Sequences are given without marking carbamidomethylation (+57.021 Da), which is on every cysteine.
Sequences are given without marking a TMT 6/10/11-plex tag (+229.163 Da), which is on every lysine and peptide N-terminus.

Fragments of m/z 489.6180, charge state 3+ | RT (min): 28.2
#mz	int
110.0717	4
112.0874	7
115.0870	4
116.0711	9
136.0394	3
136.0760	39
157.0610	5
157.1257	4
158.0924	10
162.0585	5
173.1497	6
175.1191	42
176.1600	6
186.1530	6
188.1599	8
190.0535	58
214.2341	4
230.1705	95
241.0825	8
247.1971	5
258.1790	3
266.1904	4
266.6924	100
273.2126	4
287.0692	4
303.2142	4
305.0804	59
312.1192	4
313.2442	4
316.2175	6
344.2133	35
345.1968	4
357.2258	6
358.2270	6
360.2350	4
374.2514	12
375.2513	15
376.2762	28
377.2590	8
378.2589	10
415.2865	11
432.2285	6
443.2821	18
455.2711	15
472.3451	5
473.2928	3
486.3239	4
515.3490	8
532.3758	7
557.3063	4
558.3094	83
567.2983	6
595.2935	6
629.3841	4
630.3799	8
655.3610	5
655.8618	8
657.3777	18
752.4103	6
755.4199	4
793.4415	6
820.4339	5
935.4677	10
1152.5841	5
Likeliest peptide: NVDVYDKR
Reliability: high, 99%
Modified residues: only the fixed ones
Molecular formula: C59[13C]8H109N15[15N]2O19
Precursor mass error: +1.8 ppm
Share of listed intensity explained: 59%
Backbone bonds with an ion: 7 of 7
Protein's organism: Mus musculus
Observed mass: 1465.832 Da
Order taken from the database: none
Interpreted peaks: 112.0874 (Imm-R-NH3); 136.0760 (Imm-Y); 158.0924 (y1-NH3); 175.1191 (y1); 230.1705 (cleaved tag); 258.1790 (y2-NH3++); 266.6924 (y2++); 316.2175 (a1); 344.2133 (b1); 415.2865 (a2); 443.2821 (b2); 455.2711 (y5++); 473.2928 (int. DK); 515.3490 (y2-NH3); 532.3758 (y2); 558.3094 (b3); 629.3841 (a4); 630.3799 (y3-NH3); 657.3777 (b4); 793.4415 (y4-NH3); 820.4339 (b5); 935.4677 (b6)

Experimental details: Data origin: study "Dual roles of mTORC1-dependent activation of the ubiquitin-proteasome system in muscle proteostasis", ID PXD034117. The sample derives from Mus musculus. Gastrocnemius or tibialis anterior lysed in SDC, trypsin digested, TMT 10-plex labeled, high-pH fractionated into 12 fractions; nanoLC (EASY-nLC 1000, C18, 90 min gradient) on Q Exactive HF, HCD. Sample conditions: material: skeletal muscle. Cleaved with trypsin. The measurements were made on Q Exactive HF.